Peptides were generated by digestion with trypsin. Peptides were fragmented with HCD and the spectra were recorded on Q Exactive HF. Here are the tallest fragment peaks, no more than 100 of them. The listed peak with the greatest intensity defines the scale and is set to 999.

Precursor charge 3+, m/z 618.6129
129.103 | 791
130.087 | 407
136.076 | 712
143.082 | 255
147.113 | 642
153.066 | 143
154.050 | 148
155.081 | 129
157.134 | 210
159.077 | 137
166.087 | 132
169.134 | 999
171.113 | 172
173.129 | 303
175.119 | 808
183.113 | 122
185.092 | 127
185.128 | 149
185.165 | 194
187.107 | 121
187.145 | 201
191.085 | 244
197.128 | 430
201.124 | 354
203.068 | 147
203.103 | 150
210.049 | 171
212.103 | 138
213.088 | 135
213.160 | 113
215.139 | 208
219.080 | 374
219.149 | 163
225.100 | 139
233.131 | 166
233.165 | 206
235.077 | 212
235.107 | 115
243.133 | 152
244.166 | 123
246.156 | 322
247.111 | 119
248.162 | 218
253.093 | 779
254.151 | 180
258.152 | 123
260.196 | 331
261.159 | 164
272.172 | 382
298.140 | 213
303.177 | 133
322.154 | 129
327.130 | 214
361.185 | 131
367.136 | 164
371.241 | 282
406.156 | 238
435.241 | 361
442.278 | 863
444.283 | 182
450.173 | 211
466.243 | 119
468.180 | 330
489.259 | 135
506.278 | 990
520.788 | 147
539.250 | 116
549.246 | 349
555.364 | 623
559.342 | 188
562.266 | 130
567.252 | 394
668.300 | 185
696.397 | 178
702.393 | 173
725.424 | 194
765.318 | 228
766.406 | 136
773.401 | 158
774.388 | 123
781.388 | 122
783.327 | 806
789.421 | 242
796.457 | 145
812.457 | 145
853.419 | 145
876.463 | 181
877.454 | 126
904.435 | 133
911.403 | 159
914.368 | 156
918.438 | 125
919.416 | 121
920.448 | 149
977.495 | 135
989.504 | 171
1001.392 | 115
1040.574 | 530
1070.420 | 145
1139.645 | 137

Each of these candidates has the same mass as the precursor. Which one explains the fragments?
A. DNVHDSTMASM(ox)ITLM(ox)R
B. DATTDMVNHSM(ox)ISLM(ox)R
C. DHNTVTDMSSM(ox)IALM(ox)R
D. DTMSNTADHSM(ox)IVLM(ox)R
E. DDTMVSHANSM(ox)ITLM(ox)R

C fits best.

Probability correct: 99%
Annotation: y1 +R 175.119 | y2 +M(ox) 322.154 | y3 +L 435.241 | y4 +A 506.278 | y6 +M(ox)I 766.406 | y7 +S 853.419 | b2 +DH 253.093 | b3 +N 367.136 | b4 +T 468.180 | b5 +V 567.252 | b6 +T 668.300 | b7 +D 783.327 | b8 +M 914.368 | b9 +S 1001.392 | y2-17^2+ 153.066 | y3-64 371.241 | y4-64 442.278 | y5-64 555.364 | y6-64 702.393 | y8-64 876.463 | b4-18 450.173 | b5-18 549.246 | b7-18 765.318 | b10-18 1070.420 | a2 225.100